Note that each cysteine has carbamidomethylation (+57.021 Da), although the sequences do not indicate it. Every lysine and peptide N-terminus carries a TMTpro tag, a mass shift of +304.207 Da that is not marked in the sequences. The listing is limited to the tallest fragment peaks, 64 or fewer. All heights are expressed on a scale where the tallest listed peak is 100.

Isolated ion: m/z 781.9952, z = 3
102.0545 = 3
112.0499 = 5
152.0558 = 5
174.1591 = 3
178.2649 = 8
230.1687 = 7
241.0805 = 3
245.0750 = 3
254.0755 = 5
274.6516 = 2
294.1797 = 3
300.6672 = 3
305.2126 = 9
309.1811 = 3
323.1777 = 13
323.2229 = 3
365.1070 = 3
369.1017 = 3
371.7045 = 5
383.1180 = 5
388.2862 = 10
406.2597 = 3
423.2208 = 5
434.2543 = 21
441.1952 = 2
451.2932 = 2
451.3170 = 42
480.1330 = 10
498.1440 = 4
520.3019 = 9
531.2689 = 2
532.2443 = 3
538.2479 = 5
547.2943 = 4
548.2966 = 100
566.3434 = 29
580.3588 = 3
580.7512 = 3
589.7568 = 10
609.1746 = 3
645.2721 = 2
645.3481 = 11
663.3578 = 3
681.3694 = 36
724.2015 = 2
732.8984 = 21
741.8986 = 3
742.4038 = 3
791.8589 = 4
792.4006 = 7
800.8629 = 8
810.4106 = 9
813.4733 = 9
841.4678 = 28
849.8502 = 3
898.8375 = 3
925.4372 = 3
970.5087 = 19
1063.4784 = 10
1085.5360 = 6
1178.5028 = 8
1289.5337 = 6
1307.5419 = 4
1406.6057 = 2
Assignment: ENPPVEDS(ph)S(ph)DEDDK, very strong
Explained intensity: 66%
Bond coverage: 12 of 13
Ion assignments:
102.0545 = 3 "imm. E"
112.0499 = 5 "none"
152.0558 = 5 "none"
174.1591 = 3 "none"
178.2649 = 8 "none"
230.1687 = 7 "none"
241.0805 = 3 "none"
245.0750 = 3 "int ED"
254.0755 = 5 "none"
274.6516 = 2 "none"
294.1797 = 3 "int PPV"
300.6672 = 3 "none"
305.2126 = 9 "tag ion"
309.1811 = 3 "none"
323.1777 = 13 "none"
323.2229 = 3 "none"
365.1070 = 3 "none"
369.1017 = 3 "none"
371.7045 = 5 "none"
383.1180 = 5 "none"
388.2862 = 10 "none"
406.2597 = 3 "a1"
423.2208 = 5 "int PPVE"
434.2543 = 21 "b1"
441.1952 = 2 "int PVED"
451.2932 = 2 "none"
451.3170 = 42 "y1"
480.1330 = 10 "none"
498.1440 = 4 "none"
520.3019 = 9 "a2"
531.2689 = 2 "b2-NH3"
532.2443 = 3 "none"
538.2479 = 5 "int PPVED"
547.2943 = 4 "none"
548.2966 = 100 "b2"
566.3434 = 29 "y2"
580.3588 = 3 "none"
580.7512 = 3 "none"
589.7568 = 10 "none"
609.1746 = 3 "none"
645.2721 = 2 "none"
645.3481 = 11 "b3"
663.3578 = 3 "y3-H2O"
681.3694 = 36 "y3"
724.2015 = 2 "none"
732.8984 = 21 "none"
741.8986 = 3 "none"
742.4038 = 3 "b4"
791.8589 = 4 "none"
792.4006 = 7 "y4-H2O"
800.8629 = 8 "none"
810.4106 = 9 "y4"
813.4733 = 9 "a5"
841.4678 = 28 "b5"
849.8502 = 3 "y12-H3PO4 2+"
898.8375 = 3 "y12 2+"
925.4372 = 3 "y5"
970.5087 = 19 "b6"
1063.4784 = 10 "none"
1085.5360 = 6 "b7"
1178.5028 = 8 "none"
1289.5337 = 6 "none"
1307.5419 = 4 "none"
1406.6057 = 2 "none"

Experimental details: Sample conditions: fraction: 1. Cleavage enzyme: trypsin. Ion dissociation was performed by HCD.